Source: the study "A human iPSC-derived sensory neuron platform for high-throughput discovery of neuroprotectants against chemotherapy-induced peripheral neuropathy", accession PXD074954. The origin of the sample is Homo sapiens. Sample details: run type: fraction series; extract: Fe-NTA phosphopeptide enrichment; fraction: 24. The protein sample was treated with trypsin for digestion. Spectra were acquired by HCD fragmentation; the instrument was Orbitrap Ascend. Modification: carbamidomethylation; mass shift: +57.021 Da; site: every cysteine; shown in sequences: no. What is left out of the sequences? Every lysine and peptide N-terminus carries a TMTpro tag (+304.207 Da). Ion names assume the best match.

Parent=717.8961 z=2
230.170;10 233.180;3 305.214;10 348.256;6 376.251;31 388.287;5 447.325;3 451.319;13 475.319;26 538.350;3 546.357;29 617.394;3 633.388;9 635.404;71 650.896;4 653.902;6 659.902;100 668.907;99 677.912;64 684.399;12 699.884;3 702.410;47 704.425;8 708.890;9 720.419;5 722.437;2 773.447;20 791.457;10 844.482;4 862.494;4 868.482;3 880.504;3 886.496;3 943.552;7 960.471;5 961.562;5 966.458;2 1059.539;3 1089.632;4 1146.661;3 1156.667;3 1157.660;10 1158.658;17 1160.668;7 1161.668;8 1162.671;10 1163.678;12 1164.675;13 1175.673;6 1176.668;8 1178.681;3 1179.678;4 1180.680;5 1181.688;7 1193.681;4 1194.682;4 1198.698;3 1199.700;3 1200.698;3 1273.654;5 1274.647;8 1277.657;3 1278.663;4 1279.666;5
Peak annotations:
| m/z | ion |
|---|---|
| 451.319 | y1 +K |
| 538.350 | y2 +S |
| 635.404 | y3 +P |
| 960.471 | y6 +ASS(ph) |
| 1059.539 | y7 +V |
| 376.251 | b1 +A |
| 475.319 | b2 +V |
| 546.357 | b3 +A |
| 633.388 | b4 +S |
| 617.394 | y3-H2O |
| 704.425 | y4-H3PO4 |
| 791.457 | y5-H3PO4 |
| 862.494 | y6-H3PO4 |
| 961.562 | y7-H3PO4 |
| 702.410 | b5-H3PO4 |
| 886.496 | b7-H3PO4 |
| 966.458 | b7-H2O |
| 348.256 | a1 |
| 447.325 | a2 |
| 668.907 | precursor-H3PO4 2+ |
| 708.890 | precursor-H2O 2+ |
| 305.214 | whole tag |
Sequences that fit:
#1 AVASS(ph)PSK, highly likely, 95%
Elemental formula: C47[13C]14H106N11[15N]4O21P | Mass error: +0.0 ppm | Matched intensity: 49% | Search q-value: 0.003 | From protein: Myristoylated alanine-rich C-kinase substrate (MARCKS, P29966) | Location: 23-30 | Species: Homo sapiens